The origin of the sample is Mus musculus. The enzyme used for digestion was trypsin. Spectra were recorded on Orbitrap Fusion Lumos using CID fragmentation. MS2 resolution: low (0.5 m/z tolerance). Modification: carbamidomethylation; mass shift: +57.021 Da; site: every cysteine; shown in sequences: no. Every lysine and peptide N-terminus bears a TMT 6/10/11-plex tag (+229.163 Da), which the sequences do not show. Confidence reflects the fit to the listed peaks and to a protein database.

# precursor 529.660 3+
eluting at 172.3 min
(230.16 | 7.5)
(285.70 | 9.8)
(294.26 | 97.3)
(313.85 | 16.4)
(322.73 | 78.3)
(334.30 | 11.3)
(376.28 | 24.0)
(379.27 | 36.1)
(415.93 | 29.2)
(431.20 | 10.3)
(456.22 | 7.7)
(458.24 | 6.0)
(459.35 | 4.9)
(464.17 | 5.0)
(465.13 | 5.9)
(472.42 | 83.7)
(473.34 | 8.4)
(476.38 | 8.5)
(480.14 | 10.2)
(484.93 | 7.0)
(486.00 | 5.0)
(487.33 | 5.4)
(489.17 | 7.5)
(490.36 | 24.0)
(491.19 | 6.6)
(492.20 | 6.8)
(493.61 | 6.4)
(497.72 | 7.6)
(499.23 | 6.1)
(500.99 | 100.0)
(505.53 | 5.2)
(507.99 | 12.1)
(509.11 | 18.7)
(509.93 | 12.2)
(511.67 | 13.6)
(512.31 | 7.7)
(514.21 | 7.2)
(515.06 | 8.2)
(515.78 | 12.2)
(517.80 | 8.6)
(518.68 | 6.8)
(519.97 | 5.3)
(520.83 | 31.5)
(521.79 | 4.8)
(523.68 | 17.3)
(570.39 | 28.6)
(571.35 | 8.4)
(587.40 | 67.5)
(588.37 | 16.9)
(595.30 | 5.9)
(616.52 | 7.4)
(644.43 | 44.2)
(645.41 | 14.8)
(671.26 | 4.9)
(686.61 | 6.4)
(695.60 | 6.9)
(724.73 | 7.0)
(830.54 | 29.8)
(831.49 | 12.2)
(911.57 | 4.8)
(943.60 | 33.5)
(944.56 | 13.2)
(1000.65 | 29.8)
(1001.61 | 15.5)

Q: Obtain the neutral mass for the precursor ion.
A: With 1.00728 as the proton mass, (m/z − 1.00728) × 3 = 1585.958 Da.

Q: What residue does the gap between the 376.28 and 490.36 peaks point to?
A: Peak-to-peak difference 114.08; matches asparagine (N), residue mass 114.04.

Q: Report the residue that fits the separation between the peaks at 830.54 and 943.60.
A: Delta = 113.06; match: leucine or isoleucine (L/I) (residue mass 113.08).

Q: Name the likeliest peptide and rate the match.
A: NLLPYLGPNK
Certainty: near certain, 99%
Also possible: -

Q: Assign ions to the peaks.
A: 294.26 y3 2+, 322.73 y4 2+, 376.28 y1, 379.27 y5 2+, 415.93 b5 2+, 472.42 b6 2+, 490.36 y2, 491.19 y2 isotope, 500.99 b7 2+, 523.68 precursor-H2O 3+, 570.39 b3, 571.35 b3 isotope, 587.40 y3, 588.37 y3 isotope, 644.43 y4, 645.41 y4 isotope, 830.54 b5, 831.49 b5 isotope, 943.60 b6, 944.56 b6 isotope, 1000.65 b7, 1001.61 b7 isotope

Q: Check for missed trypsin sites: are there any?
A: There are none.